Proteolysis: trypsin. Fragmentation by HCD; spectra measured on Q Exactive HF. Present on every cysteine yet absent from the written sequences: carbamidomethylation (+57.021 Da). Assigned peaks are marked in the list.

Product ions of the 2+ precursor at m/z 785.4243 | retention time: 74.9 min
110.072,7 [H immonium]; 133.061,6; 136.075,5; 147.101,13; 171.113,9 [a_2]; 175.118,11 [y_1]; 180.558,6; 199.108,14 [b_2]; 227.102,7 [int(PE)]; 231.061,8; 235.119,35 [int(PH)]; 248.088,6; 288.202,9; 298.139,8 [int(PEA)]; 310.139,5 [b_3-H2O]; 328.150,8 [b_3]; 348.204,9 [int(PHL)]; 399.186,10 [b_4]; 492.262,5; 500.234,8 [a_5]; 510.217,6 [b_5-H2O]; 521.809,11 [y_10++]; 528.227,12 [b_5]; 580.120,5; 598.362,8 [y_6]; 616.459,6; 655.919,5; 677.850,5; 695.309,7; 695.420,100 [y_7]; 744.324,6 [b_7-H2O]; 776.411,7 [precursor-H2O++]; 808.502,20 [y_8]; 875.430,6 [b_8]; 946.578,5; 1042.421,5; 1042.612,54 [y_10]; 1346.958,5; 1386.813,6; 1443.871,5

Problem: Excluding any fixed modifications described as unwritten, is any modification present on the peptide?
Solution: None.

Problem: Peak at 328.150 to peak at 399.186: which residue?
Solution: Subtraction gives 71.036, which matches the residue mass of alanine (A) (71.037).

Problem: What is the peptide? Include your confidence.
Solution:
1) TPEAEPHLPPALAAR, 0.99

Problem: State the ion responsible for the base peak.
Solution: The ion at m/z 695.420 is y_7, corresponding to the last 7 residues (PPALAAR), charge 1+.

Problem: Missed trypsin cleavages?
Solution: There are none.

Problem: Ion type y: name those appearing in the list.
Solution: y1, y6, y7, y8 and y10.

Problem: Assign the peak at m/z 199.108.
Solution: m/z 199.108, ion b_2, the first 2 residues (TP), charge 1+.